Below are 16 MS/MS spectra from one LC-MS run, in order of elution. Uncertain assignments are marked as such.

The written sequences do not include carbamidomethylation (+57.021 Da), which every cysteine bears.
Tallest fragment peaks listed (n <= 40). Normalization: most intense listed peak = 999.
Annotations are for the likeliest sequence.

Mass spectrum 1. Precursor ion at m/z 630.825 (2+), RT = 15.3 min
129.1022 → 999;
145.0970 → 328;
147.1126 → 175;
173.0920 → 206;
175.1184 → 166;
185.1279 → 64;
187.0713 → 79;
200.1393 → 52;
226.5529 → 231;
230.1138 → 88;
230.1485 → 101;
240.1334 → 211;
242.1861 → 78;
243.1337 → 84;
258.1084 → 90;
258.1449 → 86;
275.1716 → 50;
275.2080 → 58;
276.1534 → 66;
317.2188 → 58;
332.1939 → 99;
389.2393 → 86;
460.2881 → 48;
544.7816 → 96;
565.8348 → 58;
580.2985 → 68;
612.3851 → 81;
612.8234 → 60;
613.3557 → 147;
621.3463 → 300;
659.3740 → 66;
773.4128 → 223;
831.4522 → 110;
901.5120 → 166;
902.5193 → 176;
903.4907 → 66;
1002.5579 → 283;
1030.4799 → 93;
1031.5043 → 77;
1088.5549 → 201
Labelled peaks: no ion series assigned
First choice: no peptide assigned

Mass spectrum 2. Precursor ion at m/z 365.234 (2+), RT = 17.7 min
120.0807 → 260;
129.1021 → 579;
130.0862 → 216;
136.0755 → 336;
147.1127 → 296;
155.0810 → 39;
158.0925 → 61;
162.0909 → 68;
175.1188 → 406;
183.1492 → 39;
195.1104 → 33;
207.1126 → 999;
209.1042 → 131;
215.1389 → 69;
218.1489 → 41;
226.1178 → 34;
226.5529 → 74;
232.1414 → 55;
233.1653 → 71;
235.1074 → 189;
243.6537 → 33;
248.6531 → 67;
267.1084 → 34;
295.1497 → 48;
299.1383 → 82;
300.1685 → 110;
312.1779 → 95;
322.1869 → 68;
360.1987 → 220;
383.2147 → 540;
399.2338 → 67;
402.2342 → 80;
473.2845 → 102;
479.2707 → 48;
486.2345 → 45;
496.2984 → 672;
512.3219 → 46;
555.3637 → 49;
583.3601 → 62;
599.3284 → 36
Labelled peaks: no ion series assigned
First choice: none found

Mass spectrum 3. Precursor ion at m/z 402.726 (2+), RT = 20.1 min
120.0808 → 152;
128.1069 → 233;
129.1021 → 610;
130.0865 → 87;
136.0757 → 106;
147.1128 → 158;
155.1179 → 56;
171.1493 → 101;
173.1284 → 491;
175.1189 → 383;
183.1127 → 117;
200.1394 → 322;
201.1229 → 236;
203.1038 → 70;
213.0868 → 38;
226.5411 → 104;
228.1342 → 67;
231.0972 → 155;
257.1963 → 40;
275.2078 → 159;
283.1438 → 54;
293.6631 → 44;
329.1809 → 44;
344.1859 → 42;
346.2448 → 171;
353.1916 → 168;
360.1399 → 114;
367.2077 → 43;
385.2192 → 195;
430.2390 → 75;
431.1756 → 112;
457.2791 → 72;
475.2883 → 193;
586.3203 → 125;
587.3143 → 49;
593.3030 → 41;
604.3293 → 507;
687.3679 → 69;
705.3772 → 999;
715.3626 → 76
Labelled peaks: y1 +K (147.1128); y3 +KA (346.2448); b2 +ET (231.0972); b3 +L (344.1859); y1-H2O (129.1021); y1-NH3 (130.0865); y2-H2O (200.1394); y2-NH3 (201.1229); b2-H2O (213.0868); a2 (203.1038)
First choice: ETLDKAK
Est. probability: 0.60
Competing matches: none

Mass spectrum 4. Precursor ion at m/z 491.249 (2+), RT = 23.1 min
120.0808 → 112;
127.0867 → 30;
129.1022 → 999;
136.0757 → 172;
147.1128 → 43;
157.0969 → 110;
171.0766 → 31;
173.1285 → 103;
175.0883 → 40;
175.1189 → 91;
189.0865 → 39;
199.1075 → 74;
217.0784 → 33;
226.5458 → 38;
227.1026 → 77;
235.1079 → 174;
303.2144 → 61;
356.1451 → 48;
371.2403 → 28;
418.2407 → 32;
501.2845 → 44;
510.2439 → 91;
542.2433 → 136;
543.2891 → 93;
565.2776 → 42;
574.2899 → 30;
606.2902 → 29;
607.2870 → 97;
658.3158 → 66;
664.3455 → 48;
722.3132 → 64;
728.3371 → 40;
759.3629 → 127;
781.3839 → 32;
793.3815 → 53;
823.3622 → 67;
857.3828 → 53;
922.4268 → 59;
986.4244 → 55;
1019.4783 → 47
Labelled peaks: no ion series assigned
First choice: unassigned
Part of the spectrum fits: DFKPEEYM[+15.9949]DRK, charge 3, m/z 491.89; its peaks: y1 (147.1128); y2 (303.2144); y3 (418.2407); y4 (565.2776); y5 (728.3371); y6 (857.3828); y7 (986.4244)

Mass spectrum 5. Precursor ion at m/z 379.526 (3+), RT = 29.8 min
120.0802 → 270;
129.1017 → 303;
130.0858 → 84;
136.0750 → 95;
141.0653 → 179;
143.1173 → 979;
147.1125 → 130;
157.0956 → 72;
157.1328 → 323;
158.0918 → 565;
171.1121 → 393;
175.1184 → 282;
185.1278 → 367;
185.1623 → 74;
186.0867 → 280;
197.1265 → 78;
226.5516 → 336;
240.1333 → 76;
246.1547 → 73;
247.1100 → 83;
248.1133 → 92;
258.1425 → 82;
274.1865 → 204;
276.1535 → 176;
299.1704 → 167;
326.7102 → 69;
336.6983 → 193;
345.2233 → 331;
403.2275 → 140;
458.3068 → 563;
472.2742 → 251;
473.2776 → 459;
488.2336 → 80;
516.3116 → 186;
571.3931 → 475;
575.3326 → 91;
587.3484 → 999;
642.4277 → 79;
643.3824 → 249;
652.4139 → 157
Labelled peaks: no ion series assigned
First choice: none found

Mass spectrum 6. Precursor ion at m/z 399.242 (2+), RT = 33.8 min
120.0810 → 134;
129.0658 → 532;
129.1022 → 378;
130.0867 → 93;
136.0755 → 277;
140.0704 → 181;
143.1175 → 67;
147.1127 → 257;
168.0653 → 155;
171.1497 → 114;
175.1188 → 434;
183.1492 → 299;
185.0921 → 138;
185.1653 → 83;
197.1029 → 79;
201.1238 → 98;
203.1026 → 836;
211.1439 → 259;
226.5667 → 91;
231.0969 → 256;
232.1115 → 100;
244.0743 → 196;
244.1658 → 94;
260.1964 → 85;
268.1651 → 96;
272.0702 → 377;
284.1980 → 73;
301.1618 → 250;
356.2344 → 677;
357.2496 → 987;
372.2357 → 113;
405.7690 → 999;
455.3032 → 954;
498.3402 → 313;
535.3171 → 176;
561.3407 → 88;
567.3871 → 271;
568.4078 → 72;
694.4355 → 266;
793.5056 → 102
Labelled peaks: y1 +K (147.1127); y2 +L (260.1964); y3 +P (357.2496); y5 +PI (567.3871); y5++ (284.1980); b2 +TE (231.0969); y1-H2O (129.1022); y1-NH3 (130.0867); a2 (203.1026)
First choice: TEPIPLK
Est. probability: 0.60
Competing matches: none

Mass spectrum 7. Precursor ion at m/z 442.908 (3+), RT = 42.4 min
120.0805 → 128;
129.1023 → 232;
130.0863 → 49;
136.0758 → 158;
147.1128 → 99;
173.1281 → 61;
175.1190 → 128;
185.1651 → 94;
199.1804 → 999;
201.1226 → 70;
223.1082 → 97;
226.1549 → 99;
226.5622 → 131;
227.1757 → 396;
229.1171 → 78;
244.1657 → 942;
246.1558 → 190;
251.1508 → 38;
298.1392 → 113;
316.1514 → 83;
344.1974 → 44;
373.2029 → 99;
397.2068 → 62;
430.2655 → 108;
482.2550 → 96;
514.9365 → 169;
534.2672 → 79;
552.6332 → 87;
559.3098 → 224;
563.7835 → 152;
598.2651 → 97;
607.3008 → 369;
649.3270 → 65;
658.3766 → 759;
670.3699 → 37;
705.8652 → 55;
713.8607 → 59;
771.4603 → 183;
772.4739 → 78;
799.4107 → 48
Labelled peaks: y1 +R (175.1190); y4 +EM[+15.9949]F (598.2651); y4-CH4SO (534.2672); F immonium (120.0805)
First choice: KTVITSVEM[+15.9949]FR
Est. probability: 0.50
Competing matches: none
Another precursor seems to contribute: LLVESVPK, charge 2, m/z 442.78; its peaks: y1 (147.1128); b2 (227.1757); y2 (244.1657); y4 (430.2655); y5 (559.3098); y6 (658.3766); y7 (771.4603)

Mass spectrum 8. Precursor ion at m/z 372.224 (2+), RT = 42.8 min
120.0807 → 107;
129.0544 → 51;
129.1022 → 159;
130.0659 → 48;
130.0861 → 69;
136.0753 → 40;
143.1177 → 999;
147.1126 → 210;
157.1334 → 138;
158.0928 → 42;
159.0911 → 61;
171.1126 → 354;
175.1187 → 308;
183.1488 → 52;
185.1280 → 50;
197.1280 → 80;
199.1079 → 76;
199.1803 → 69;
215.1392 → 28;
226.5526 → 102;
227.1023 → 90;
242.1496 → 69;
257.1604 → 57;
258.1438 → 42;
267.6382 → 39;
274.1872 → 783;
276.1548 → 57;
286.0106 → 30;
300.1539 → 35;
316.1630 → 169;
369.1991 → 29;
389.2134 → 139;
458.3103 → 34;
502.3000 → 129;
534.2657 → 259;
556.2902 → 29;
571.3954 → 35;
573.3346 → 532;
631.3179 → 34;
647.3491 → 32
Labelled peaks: y1 +R (175.1187); y2 +V (274.1872); y3 +D (389.2134); y4 +L (502.3000); y5 +A (573.3346); b2 +GL (171.1126); b3 +A (242.1496); y1-NH3 (158.0928); y2-NH3 (257.1604); a2 (143.1177); internal-LA-CO (157.1334); internal-LA (185.1280); internal-ALD (300.1539)
First choice: GLALDVR
Est. probability: 0.80
Competing matches: none

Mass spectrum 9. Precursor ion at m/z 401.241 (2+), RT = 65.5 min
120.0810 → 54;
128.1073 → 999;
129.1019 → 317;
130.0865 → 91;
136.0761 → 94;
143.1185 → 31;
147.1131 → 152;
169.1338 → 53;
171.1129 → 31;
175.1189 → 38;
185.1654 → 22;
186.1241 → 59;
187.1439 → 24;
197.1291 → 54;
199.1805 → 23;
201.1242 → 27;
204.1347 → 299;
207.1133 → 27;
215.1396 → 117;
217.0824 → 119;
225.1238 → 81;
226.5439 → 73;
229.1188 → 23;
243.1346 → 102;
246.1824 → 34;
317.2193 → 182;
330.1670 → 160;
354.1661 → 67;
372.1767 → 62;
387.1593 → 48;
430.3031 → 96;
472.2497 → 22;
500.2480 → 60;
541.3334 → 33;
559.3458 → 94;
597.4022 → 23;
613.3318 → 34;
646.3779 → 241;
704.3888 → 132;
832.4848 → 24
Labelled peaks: y1 +K (147.1131); y2 +G (204.1347); y3 +I (317.2193); y5 +LE (559.3458); b2 +IE (243.1346); y1-H2O (129.1019); y1-NH3 (130.0865); y2-H2O (186.1241); y5-H2O (541.3334); b2-H2O (225.1238); a2 (215.1396); internal-ELE-H2O (354.1661); internal-ELE (372.1767)
First choice: IELEIGK
Est. probability: 0.55
Competing matches: IEELIGK, probability 0.20
The order of two neighbouring residues is in doubt.

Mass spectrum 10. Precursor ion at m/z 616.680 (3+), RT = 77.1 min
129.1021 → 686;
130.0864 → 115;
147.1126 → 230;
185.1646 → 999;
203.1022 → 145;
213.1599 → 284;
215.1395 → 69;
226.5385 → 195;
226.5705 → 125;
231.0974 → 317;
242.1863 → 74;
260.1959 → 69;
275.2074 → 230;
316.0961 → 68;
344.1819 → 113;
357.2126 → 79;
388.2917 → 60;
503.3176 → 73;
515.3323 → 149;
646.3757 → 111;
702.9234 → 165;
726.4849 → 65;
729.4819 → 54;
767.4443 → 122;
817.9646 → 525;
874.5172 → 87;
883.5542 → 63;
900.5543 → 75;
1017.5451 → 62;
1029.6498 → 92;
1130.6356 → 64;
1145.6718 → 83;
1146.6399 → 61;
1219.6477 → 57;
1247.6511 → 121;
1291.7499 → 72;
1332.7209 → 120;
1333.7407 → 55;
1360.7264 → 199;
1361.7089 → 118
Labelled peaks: no ion series assigned
First choice: none found

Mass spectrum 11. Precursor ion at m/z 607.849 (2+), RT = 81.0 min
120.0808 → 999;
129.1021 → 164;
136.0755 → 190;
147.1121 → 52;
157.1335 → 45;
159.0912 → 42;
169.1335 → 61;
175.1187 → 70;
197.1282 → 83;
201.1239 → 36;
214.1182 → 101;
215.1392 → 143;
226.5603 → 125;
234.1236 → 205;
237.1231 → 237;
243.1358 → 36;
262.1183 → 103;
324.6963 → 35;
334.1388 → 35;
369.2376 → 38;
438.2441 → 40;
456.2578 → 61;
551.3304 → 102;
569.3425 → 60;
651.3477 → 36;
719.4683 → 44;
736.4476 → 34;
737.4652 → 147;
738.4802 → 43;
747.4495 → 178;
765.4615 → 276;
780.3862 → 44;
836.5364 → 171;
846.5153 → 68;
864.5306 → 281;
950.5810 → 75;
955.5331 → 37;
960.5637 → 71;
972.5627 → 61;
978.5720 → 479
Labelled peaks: no ion series assigned
First choice: unidentified

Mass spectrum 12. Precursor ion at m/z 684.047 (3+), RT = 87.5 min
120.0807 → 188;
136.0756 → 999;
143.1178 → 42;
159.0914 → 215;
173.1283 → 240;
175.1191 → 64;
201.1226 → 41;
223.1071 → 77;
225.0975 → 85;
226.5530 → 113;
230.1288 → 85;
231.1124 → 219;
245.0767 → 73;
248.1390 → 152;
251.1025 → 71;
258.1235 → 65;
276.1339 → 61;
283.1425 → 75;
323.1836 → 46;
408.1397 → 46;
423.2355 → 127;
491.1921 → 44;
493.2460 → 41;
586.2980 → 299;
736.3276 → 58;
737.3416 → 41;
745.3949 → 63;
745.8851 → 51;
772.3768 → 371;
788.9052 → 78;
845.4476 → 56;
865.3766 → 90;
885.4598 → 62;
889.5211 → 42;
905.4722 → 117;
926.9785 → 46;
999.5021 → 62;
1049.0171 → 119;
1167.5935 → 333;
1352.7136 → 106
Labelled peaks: y5 (493.2460); y9 (889.5211); a2 (143.1178); Y immonium (136.0756)
First choice: VAEIYKENTIAVILTGMGK
Est. probability: 0.55
Competing matches: none

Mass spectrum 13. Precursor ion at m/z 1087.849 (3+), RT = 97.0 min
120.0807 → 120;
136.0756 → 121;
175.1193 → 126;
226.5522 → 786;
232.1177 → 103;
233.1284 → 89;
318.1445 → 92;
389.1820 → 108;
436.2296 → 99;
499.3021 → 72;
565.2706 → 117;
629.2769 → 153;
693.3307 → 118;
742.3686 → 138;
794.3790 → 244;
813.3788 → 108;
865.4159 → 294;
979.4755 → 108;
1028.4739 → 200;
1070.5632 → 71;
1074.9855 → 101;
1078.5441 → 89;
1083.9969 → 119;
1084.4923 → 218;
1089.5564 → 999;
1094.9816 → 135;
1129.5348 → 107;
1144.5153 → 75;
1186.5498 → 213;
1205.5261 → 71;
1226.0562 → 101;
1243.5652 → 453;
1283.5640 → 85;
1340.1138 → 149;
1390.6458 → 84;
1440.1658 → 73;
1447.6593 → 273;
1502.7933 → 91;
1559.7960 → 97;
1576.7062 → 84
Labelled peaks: no ion series assigned
First choice: not identified

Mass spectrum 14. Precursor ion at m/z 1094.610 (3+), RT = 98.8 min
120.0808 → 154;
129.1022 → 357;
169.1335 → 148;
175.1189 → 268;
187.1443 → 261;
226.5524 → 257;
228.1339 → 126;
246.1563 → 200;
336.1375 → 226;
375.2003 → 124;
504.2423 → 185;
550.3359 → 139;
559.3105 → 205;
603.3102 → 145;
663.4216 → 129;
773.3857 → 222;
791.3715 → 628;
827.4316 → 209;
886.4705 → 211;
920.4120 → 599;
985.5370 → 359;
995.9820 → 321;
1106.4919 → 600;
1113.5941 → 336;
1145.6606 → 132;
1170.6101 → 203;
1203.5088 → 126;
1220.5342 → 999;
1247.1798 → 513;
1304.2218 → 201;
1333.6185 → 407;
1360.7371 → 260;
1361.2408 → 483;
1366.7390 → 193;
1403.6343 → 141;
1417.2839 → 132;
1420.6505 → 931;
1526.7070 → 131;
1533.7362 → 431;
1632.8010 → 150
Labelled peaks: y1 +R (175.1189); y24++ (1247.1798); y26++ +NI (1360.7371); y27++ +I (1417.2839); b3 +MFG (336.1375); b19-H2O++ (985.5370); F immonium (120.0808); y26++ iso1 (1361.2408)
First choice: MFGLINIGFGNVIAGDRVIAIVNPESAPLKR
Est. probability: 0.60
Competing matches: none

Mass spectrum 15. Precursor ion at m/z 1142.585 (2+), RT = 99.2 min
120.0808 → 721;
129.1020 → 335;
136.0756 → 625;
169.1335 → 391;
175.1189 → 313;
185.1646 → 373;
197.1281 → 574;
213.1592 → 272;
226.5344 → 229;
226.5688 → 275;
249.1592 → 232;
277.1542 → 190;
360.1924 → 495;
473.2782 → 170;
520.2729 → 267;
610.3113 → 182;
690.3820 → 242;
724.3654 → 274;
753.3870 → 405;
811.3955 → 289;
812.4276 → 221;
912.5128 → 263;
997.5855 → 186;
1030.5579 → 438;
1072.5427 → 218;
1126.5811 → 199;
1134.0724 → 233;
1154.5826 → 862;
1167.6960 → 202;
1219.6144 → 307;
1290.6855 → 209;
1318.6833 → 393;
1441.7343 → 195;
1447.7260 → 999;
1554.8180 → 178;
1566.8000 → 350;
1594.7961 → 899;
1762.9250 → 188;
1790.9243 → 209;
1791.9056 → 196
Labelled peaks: no ion series assigned
First choice: not identified

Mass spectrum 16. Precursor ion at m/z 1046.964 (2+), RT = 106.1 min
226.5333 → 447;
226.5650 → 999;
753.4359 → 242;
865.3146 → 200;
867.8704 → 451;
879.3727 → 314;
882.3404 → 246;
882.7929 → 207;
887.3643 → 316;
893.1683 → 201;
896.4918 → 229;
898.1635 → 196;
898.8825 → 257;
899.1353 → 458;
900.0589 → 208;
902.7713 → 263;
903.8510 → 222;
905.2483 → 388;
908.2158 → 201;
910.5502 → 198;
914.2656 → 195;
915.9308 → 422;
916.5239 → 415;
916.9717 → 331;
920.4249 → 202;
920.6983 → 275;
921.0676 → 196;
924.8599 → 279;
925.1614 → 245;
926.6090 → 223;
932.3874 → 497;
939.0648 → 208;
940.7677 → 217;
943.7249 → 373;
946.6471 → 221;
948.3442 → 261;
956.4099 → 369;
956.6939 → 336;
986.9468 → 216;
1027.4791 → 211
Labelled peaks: no ion series assigned
First choice: unidentified

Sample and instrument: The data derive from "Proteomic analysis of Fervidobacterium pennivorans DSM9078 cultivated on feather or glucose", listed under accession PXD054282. The sample was taken from Fervidobacterium pennivorans DSM 9078. Conditions of this sample: strain: DSM 9078; genome: CP003260. Protease used: trypsin. The mass spectrometer used for acquisition was Orbitrap Exploris 480.